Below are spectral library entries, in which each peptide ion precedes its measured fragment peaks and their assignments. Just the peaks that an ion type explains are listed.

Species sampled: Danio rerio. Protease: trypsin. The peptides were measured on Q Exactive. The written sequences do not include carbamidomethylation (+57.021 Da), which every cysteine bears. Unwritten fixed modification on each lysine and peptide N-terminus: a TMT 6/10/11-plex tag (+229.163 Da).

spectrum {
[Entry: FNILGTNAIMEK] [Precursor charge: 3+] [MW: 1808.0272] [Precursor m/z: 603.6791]
m/z (Th)	Relative intensity	assignment
230.17	50.6	intact tag
376.28	36.2	y(1)
377.24	30.5	b(1)
491.28	89.9	b(2)
505.32	49.1	y(2)
576.37	42.3	a(3)
636.36	100.0	y(3)
717.45	45.5	b(4)
}
Match confidence: very high, 99%